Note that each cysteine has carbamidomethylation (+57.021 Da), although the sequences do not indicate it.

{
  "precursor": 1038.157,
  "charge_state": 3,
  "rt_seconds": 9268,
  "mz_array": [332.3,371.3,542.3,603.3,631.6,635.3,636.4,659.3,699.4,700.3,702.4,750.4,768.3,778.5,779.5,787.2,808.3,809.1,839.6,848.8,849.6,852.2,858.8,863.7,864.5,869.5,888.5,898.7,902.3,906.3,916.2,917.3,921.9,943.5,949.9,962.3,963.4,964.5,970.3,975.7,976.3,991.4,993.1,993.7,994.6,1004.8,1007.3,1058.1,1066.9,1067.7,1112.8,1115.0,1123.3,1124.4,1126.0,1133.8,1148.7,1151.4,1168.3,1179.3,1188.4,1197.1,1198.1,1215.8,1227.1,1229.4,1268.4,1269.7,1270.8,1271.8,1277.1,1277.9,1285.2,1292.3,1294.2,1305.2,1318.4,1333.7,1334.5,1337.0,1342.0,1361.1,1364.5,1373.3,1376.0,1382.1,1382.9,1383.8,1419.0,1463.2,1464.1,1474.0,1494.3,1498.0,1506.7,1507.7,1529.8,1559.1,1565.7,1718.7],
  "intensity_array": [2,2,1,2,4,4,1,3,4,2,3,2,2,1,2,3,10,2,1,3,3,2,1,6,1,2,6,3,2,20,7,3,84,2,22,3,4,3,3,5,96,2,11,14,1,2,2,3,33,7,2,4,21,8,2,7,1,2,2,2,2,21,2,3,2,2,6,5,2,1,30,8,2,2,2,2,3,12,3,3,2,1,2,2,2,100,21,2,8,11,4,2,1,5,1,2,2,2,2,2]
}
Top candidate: VSYPLCFIFSSPVGCKPEQQ[Deamidated]MMYAGSK (prob. 0.85); VSYPLCFIFSSPVGCKPEQ[Deamidated]QMMYAGSK (prob. 0.10)
The fragments leave the site open.
Mods: deamidation on Q20 | Molecular formula: C139H210N32O41S4 | Share of listed intensity explained: 64% | Measured neutral mass: 3111.449 Da | Order not shown by the fragments: V1-S2, P12-V13, G14-Q20, M21-K27
Annotation for the first candidate:
y_7: 787.2
y_14(2+): 808.3
y_16(2+): 906.3
y_17(2+): 949.9
y_18(2+): 993.7
y_19(2+): 1066.9
y_20(2+): 1123.3
y_21(2+): 1197.1
y_22(2+): 1277.1
y_23(2+): 1333.7
y_24(2+): 1382.1
y_25(3+): 976.3
b_3-H2O: 332.3
b_6-H2O: 702.4
b_16(2+) or y_24(3+): 921.9

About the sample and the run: Taxonomy: Bos taurus. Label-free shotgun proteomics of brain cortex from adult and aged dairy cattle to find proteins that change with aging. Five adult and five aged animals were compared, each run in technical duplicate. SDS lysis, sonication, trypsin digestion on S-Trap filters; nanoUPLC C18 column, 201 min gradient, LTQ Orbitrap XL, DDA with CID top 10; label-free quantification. The protease here was trypsin. Spectra were acquired by CID fragmentation. The fragment scans are low resolution (about ±0.5 m/z).